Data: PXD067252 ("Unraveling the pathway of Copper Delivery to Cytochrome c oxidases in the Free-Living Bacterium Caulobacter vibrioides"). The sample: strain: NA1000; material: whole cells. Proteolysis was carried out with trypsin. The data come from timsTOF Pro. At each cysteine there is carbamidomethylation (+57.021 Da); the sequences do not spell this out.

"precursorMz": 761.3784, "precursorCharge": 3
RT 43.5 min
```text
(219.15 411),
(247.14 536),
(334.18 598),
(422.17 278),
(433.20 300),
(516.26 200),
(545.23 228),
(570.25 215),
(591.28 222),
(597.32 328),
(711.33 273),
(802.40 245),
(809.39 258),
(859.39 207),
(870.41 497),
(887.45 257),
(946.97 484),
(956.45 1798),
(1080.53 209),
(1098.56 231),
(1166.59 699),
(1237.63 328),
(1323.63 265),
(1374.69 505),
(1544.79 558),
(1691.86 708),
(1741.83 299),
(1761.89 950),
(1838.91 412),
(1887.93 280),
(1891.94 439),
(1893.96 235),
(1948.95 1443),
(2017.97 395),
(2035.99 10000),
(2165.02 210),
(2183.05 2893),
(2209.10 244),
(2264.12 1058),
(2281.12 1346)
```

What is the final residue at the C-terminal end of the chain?
Glutamate (E).

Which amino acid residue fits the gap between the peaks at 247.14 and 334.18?
Gap 87.04: serine (S), residue mass 87.03.

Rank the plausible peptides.
VFSGEAFAVHAPLPFAAHLGDE
Confidence: 99%

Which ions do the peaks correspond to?
a2 219.15
b2 247.14
b3 334.18
y4 433.20
y5 570.25
b6 591.28
b8 809.39
y8 859.39
y9 956.45
b11-18 1098.56
y11 1166.59
y12 1237.63
y13 1374.69
y15 1544.79
y16 1691.86
y18 1891.94
y19 1948.95
y20-18 2017.97
y20 2035.99
y21-18 2165.02
y21 2183.05